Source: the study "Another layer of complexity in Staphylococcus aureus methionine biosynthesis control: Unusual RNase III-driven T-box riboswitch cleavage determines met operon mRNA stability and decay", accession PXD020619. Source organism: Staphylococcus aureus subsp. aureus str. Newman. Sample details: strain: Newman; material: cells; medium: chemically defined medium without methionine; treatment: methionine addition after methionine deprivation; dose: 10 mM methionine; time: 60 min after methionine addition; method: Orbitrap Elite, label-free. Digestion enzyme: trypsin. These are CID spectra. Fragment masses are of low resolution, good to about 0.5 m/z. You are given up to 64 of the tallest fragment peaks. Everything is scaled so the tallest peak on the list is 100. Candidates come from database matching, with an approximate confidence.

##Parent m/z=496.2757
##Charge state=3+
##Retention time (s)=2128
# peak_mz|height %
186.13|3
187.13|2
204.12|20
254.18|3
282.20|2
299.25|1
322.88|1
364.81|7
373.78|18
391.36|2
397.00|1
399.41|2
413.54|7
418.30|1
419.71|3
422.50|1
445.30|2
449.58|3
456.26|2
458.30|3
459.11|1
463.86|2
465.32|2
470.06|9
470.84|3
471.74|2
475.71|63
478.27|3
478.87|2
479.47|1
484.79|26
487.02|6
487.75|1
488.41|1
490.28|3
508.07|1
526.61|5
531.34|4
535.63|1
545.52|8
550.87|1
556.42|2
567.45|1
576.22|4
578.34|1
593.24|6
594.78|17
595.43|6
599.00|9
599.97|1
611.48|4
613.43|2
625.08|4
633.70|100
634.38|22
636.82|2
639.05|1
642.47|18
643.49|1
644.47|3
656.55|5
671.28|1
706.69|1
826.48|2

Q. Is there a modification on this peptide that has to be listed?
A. Yes, as follows: carbamidomethylation on the N-terminus.

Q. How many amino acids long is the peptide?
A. It contains 13 residues.

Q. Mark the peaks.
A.
ion	m/z
y(2)	204.12
y(5)	531.34
y(6)	644.47
y(8)++	419.71
y(10)++	545.52
y(11)++	594.78
b(11)-H2O++ or b(11)-NH3++	633.70
b(11)++ or y(12)-H2O++	642.47

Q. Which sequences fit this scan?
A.
- [Carbamidomethyl]-QLVNHGHILVDGK | 0.85
- something unlisted | 0.15

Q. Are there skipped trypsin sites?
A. Missed sites: 0.